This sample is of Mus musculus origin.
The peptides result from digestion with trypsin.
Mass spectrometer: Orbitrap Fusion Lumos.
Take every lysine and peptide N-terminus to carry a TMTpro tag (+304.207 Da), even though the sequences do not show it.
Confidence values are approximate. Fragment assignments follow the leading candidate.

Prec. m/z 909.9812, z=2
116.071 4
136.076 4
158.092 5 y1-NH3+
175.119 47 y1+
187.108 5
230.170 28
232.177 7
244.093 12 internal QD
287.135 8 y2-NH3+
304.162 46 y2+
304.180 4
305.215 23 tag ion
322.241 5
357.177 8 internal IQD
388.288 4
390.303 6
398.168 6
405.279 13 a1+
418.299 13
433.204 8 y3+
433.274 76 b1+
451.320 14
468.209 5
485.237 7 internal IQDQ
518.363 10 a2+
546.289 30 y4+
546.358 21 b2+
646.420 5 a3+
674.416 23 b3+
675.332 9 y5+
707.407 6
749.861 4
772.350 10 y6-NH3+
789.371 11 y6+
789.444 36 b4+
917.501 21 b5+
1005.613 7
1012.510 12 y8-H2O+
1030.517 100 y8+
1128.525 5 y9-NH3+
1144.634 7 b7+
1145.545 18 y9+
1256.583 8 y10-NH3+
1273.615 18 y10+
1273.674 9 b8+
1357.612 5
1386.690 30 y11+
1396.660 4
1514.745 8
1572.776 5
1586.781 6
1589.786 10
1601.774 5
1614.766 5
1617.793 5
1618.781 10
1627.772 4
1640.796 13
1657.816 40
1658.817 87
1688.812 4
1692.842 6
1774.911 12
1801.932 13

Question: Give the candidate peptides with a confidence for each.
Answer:
- QIQDQLNELEER | near certain

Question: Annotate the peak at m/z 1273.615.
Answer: m/z 1273.615 is labelled y10+, which refers to the last 10 residues (QDQLNELEER), charge 1+.

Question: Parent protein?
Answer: RNA polymerase-associated protein RTF1 homolog (Rtf1, A2AQ19), residues 539 to 550.

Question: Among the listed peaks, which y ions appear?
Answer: y1, y2, y3, y4, y5, y6, y8, y9, y10 and y11.

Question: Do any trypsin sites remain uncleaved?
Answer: No, none.